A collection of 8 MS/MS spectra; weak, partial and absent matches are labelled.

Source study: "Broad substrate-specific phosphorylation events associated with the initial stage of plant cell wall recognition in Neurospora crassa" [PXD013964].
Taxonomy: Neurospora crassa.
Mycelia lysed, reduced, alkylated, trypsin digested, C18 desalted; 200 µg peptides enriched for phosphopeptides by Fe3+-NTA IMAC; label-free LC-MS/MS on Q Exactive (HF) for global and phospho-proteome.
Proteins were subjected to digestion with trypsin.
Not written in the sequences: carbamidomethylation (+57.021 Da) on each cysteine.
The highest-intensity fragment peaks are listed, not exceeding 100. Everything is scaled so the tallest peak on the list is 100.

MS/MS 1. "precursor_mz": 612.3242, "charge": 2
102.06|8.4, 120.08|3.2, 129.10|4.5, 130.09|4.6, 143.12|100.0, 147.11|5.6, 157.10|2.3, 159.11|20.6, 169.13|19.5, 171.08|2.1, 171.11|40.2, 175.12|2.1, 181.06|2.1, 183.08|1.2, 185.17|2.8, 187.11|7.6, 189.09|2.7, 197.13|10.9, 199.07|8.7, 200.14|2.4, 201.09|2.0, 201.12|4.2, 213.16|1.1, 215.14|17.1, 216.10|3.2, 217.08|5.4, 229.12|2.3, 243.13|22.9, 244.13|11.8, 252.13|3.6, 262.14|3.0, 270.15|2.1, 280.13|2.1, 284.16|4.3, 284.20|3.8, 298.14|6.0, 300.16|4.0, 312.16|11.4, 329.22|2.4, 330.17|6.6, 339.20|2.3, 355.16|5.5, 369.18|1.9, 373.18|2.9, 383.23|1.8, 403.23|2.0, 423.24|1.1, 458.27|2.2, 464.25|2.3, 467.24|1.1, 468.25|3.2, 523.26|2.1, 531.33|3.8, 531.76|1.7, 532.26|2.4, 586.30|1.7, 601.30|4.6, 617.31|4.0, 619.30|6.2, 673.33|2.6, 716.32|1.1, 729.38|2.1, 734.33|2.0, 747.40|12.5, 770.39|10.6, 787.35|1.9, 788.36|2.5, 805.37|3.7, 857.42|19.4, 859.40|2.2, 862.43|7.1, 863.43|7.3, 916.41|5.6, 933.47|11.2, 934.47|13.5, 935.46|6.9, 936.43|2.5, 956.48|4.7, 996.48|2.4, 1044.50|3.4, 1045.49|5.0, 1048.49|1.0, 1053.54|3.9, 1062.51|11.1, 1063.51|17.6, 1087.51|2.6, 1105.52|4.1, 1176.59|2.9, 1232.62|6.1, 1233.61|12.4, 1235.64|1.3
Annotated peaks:
143.12,a2
171.11,b2
857.42,y7
770.39,y6
956.48,y8
284.16,internal PVS
1053.54,y9
120.08,immonium F
468.25,internal PVSPS
673.33,y5
175.12,y1
383.23,internal VPVS
586.30,y4
423.24,y3
Possible identities:
#1 AVPVSPSYFTR (99%)
Modifications: none
Error: -0.6 ppm
Explained intensity: 32%
Backbone bonds with an ion: 8 of 10

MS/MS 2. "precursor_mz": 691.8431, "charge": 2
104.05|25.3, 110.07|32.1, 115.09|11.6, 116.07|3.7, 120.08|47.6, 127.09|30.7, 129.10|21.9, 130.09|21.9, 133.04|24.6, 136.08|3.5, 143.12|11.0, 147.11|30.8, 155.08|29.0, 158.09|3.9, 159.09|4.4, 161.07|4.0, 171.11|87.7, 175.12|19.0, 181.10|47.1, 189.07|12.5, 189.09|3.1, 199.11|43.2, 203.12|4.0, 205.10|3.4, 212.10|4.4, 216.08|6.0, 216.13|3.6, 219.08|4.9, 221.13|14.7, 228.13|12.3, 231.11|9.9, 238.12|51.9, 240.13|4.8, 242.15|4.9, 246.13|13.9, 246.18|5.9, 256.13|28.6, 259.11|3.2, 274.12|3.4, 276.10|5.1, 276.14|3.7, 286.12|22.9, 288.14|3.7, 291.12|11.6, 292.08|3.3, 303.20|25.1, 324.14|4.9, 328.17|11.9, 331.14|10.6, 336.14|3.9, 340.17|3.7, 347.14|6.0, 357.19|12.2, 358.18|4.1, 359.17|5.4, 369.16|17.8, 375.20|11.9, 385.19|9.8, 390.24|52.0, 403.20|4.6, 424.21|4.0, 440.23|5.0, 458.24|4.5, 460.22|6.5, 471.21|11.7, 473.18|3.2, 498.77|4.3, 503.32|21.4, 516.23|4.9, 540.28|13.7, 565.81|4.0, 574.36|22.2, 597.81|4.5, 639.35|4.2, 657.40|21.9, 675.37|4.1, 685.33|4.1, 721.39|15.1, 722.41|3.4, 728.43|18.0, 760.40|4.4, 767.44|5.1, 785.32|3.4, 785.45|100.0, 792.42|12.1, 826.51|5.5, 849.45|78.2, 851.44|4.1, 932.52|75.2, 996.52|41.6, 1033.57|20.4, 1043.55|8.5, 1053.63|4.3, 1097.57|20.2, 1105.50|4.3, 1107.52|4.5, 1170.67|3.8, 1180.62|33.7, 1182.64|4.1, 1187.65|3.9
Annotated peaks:
785.45,y9-CH4SO
849.45,y9
932.52,y10-CH4SO
390.24,y4
238.12,internal GPT-H2O
120.08,immonium F
996.52,y10
147.11,y1
256.13,internal GPT
104.05,immonium M
303.20,y3
286.12,b3
574.36,y6
130.09,y1-NH3
657.40,y7-CH4SO
129.10,y1-H2O
503.32,y5
1033.57,y11-CH4SO
1097.57,y11
369.16,b4-H2O
721.39,y7
540.28,y11-H2O^2+
189.07,b2
792.42,y8
347.14,internal GAM(ox)A
246.18,y2
276.10,internal GAM(ox)
516.23,b5-H2O
403.20,internal GPTF
597.81,y12^2+
498.77,y10^2+
565.81,y12-CH4SO^2+
161.07,a2
1187.65,y13-CH4SO
276.14,internal FGA
Possible identities:
#1 MGPTFGAM(ox)ALSGVK (99%)
Modifications: oxidation on M8
Error: -1.3 ppm
Explained intensity: 55%
Backbone bonds with an ion: 12 of 13

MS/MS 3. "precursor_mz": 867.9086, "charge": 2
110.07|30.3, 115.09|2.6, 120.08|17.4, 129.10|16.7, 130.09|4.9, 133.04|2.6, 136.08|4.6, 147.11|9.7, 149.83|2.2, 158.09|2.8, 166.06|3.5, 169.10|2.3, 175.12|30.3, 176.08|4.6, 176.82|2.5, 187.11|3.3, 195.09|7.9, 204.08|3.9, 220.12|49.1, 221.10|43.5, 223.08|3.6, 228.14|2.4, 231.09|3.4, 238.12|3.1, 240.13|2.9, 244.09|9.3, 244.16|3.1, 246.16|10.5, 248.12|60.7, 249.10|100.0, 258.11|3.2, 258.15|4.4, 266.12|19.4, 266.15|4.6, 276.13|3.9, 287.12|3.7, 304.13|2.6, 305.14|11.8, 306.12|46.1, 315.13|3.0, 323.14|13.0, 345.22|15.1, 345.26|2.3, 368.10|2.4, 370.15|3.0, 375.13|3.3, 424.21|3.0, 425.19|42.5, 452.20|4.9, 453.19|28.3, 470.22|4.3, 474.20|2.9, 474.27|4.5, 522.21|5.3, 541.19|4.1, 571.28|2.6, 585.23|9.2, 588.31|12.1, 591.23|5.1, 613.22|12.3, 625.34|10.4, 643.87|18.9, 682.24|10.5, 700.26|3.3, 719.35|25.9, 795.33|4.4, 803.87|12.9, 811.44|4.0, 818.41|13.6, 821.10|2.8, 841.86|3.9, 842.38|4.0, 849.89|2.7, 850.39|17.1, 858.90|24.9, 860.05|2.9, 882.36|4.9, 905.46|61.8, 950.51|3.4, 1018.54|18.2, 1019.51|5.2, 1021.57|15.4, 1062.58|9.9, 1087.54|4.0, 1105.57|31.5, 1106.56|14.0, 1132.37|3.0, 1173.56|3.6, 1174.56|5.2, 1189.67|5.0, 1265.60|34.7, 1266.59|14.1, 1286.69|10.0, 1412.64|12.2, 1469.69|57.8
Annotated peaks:
249.10,b2-NH3
905.46,y8
248.12,b2-H2O
1469.69,y13
306.12,b3-NH3
1265.60,y11
1105.57,y10
175.12,y1
110.07,immonium H
453.19,b4-NH3
719.35,y6
858.90,precursor-H2O^2+
266.12,b2
1018.54,y9
120.08,immonium F
345.22,y3
818.41,y7
323.14,b3
803.87,y14^2+
613.22,b5-NH3
588.31,y5
305.14,b3-H2O
246.16,y2
244.09,internal NE
195.09,internal HG
452.20,b4-H2O
474.27,y4
470.22,b4
1087.54,y10-H2O
375.13,internal MNE
187.11,internal SV
700.26,b6-NH3
474.20,internal VMNE
158.09,y1-NH3
571.28,y5-NH3
133.04,immonium C(cam)
169.10,internal SV-H2O
Possible identities:
#1 QHGFCSISVMNEVAR (99%)
Modifications: only the fixed ones
Error: +2.8 ppm
Explained intensity: 62%
Backbone bonds with an ion: 14 of 14

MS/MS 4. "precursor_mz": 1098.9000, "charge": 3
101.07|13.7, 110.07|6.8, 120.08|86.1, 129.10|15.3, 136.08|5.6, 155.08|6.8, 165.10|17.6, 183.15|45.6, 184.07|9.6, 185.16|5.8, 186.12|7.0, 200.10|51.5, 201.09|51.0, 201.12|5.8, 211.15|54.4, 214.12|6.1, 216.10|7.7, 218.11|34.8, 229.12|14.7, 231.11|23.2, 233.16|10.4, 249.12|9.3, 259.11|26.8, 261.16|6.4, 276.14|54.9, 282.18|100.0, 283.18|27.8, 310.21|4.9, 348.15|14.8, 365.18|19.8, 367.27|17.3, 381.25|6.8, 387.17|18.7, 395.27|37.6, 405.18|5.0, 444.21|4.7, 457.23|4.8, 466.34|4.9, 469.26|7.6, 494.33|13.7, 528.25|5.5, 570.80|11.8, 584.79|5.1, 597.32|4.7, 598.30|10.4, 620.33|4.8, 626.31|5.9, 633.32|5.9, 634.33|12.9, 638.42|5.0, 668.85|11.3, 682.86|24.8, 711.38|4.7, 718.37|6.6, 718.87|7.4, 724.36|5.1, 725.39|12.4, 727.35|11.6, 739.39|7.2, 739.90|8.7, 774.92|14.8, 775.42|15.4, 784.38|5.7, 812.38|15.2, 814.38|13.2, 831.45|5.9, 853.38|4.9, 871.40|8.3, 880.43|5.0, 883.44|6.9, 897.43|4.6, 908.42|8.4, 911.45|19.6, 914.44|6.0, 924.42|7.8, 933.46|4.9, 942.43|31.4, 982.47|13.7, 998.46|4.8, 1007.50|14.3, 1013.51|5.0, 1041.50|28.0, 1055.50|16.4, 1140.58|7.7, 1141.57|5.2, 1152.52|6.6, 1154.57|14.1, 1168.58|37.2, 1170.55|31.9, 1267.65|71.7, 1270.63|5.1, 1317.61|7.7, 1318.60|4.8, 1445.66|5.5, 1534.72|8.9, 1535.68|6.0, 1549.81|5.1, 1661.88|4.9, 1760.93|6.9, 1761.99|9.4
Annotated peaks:
282.18,internal PLA
120.08,immonium F
1267.65,b12
200.10,y2-H2O
201.09,y2-NH3
395.27,internal PLAL
1168.58,b11
218.11,y2
682.86,b13^2+
365.18,y3
911.45,b8
387.17,internal EFQ-H2O
1055.50,b10
775.42,b15^2+ M+1
812.38,b7
348.15,y3-NH3
774.92,b15^2+
101.07,immonium Q
494.33,internal PLALV
634.33,b12^2+
727.35,internal PGKWEE
233.16,a2
598.30,internal PGKWE
1534.72,y14
1140.58,a11
216.10,internal SGA
381.25,internal VPLA
110.07,immonium H
261.16,b2
831.45,b16^2+
784.38,a7
528.25,b10^2+
584.79,b11^2+
405.18,internal EFQ
310.21,internal IVP
Possible identities:
#1 IFGPEMHVSGIVPLALVPGKWEESGAVEFQA (90%)
Modifications: none
Error: -0.4 ppm
Explained intensity: 51%
Backbone bonds with an ion: 12 of 30

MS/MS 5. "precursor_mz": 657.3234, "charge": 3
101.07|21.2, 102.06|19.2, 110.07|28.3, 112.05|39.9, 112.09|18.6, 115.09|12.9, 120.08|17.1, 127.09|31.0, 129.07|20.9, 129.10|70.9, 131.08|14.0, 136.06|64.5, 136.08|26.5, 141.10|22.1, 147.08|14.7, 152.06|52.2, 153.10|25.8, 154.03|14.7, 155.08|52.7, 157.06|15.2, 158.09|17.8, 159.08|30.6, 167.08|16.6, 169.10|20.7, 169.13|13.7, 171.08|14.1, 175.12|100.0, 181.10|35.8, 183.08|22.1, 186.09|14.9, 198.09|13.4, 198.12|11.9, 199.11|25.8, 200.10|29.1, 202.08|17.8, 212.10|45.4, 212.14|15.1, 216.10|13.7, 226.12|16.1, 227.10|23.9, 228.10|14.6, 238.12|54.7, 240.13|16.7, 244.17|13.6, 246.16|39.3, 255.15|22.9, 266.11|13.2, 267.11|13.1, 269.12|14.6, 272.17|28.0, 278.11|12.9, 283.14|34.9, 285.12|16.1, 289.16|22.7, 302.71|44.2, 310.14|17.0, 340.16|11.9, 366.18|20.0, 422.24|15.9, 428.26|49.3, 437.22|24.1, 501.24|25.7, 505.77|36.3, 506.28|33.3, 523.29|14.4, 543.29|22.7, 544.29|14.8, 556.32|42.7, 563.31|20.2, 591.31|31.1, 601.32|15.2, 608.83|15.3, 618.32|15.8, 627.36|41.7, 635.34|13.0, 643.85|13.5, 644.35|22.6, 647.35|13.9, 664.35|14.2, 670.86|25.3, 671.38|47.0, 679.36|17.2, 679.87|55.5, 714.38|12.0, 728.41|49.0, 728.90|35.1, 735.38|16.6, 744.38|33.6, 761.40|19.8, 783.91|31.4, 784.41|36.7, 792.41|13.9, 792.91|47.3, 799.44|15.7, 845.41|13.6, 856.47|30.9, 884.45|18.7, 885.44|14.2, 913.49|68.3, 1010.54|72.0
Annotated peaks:
175.12,y1
1010.54,y11
913.49,y10
428.26,y4
728.41,y7
212.10,internal PGG
556.32,y5
627.36,y6
505.77,y11^2+
283.14,b3-H3PO4
856.47,y9
200.10,b2
437.22,b5-H3PO4
183.08,b2-NH3
101.07,immonium Q
761.40,b8-H3PO4
112.09,immonium R-NH3
158.09,y1-NH3
422.24,internal PPLN
799.44,y8
186.09,internal GGA
523.29,internal PPLNT
647.35,b7-H3PO4
340.16,b4-H3PO4
Possible identities:
#1 AQT(ph)GPPLNTPGGATAQGPVR (95%)
Modifications: phosphorylation on T3
Error: +3.3 ppm
Explained intensity: 30%
Backbone bonds with an ion: 10 of 19

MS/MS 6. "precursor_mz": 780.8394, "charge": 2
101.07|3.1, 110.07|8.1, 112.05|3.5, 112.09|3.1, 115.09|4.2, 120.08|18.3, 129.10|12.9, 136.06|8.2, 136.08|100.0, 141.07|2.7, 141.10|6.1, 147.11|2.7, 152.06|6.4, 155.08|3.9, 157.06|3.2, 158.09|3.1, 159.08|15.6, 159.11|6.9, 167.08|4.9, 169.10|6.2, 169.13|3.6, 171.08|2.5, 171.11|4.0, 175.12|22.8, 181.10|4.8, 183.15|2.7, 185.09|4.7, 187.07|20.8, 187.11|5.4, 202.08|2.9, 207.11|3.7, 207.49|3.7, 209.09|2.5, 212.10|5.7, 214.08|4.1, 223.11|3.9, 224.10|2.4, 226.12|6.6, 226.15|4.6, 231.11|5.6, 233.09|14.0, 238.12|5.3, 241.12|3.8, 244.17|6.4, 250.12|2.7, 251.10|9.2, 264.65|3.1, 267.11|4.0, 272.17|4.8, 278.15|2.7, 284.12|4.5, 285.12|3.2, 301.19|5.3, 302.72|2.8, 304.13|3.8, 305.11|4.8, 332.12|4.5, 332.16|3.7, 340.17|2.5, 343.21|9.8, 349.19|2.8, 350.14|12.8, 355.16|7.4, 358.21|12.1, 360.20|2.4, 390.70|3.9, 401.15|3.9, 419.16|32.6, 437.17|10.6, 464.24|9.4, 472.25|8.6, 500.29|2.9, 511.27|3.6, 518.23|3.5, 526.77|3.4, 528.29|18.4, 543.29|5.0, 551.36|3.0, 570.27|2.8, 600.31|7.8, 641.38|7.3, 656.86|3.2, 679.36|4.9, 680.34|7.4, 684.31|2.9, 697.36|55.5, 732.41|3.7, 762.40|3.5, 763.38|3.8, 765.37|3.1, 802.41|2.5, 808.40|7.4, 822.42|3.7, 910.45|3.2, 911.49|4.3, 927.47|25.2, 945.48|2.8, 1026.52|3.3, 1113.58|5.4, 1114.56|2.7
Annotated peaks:
136.08,immonium Y
697.36,y8
419.16,b4-H2O
927.47,y10-H3PO4
187.07,b2
120.08,immonium F
159.08,a2
233.09,internal YS-H2O
129.10,y1-H2O
350.14,b3
358.21,y4
437.17,b4
464.24,y10-H3PO4^2+
251.10,internal YS
472.25,y5
600.31,y7
680.34,y8-NH3
159.11,internal SV-CO
226.12,internal PGA
244.17,y2
169.10,internal SV-H2O
212.10,internal GGP
187.11,internal SV
1113.58,y12-H3PO4
301.19,y3
543.29,y6
226.15,y2-H2O
332.12,b3-H2O
390.70,y9-H3PO4^2+
155.08,internal PG
223.11,internal YS-CO
518.23,b5-H2O
349.19,y8^2+
147.11,y1
Possible identities:
#1 DAYSVFT(ph)PGANGGPK (99%)
Modifications: phosphorylation on T7
Error: -1.0 ppm
Explained intensity: 60%
Backbone bonds with an ion: 11 of 14

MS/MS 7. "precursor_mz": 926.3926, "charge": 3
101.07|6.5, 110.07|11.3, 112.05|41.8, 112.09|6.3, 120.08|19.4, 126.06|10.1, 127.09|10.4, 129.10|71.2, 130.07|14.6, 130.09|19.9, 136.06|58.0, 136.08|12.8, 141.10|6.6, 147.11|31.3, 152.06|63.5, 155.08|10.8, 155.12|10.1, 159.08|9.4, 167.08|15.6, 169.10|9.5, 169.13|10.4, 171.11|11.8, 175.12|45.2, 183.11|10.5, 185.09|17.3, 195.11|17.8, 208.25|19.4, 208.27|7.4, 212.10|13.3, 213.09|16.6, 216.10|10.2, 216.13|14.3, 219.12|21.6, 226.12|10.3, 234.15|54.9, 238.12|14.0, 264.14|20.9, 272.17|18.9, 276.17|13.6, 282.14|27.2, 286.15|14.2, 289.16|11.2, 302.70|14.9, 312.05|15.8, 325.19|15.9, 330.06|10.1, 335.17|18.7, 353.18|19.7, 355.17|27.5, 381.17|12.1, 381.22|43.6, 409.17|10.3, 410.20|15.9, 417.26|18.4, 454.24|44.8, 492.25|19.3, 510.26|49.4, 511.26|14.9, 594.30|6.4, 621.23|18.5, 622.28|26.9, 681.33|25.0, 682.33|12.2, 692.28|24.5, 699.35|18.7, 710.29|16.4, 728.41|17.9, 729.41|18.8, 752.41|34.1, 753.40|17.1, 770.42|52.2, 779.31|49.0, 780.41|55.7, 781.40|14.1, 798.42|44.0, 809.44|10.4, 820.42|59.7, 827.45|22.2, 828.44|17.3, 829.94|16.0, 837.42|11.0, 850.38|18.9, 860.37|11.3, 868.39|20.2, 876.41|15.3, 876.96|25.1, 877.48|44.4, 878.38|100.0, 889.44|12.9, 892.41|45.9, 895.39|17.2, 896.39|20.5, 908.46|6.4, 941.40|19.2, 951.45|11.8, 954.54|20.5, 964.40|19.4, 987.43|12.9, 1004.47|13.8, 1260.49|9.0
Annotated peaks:
878.38,b8-H2O
129.10,y1-H2O
820.42,y7
234.15,y2
510.26,y4
779.31,b7-H2O
892.41,y18-H3PO4^2+
454.24,b4-H3PO4
798.42,b8-H3PO4
147.11,y1
355.17,b3-H3PO4
282.14,internal PPS
692.28,b6-H2O
264.14,internal PPS-H2O
896.39,b8
868.39,a8
130.09,y1-NH3
353.18,y6-H2O^2+
120.08,immonium F
492.25,y4-H2O
941.40,y18^2+
699.35,b7-H3PO4
621.23,b5-H2O
710.29,b6
410.20,internal PPSAG
216.13,y2-H2O
286.15,b2
1004.47,y9-H3PO4
889.44,y8-H3PO4
987.43,y8
226.12,internal AGP
216.10,internal SAG
112.09,immonium R-NH3
Possible identities:
#1 RES(ph)VSASVPPSAGPDSADS(ph)PNVEFSK (95%)
Modifications: phosphorylation on S3 and phosphorylation on S19
Error: -2.5 ppm
Explained intensity: 43%
Backbone bonds with an ion: 8 of 25

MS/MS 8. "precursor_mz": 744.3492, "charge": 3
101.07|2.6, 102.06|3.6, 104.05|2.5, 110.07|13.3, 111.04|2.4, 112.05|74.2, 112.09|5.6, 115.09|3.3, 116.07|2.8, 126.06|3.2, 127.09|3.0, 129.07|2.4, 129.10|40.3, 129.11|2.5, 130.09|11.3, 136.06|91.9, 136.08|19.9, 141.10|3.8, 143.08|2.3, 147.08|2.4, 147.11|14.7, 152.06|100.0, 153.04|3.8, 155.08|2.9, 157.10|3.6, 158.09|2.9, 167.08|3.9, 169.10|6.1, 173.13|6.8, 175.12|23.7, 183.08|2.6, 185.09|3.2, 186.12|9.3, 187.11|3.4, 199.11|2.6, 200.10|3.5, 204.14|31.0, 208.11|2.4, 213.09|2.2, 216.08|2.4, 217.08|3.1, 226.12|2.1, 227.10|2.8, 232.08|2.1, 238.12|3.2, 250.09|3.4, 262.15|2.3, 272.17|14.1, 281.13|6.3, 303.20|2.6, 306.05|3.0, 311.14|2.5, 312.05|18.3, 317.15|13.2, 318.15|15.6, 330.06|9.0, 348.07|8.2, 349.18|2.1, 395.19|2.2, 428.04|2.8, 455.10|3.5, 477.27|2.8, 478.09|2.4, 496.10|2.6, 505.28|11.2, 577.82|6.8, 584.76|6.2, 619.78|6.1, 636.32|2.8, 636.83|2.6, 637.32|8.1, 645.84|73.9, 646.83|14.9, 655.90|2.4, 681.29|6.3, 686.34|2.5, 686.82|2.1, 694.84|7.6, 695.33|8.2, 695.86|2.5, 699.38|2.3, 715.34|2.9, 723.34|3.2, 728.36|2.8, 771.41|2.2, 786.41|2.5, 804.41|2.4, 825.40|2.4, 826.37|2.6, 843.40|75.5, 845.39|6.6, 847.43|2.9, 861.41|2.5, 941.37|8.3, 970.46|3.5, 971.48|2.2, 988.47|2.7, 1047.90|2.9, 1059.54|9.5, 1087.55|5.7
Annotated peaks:
843.40,b8-H3PO4
645.84,y13^2+
129.10,y1-H2O
204.14,y2
147.11,y1
130.09,y1-NH3
186.12,y2-H2O
941.37,b8
637.32,y13-NH3^2+
694.84,y14-NH3^2+
112.09,immonium R-NH3
102.06,immonium E
187.11,y2-NH3
477.27,y5
728.36,b7-H3PO4
303.20,y3
636.83,y13-H2O^2+
129.11,immonium R
804.41,y9-NH3
Possible identities:
#1 S(ph)STNRLSDPRESTGSVSSVGK (70%)
#2 SS(ph)TNRLSDPRESTGSVSSVGK (15%)
#3 SST(ph)NRLSDPRESTGSVSSVGK (5%)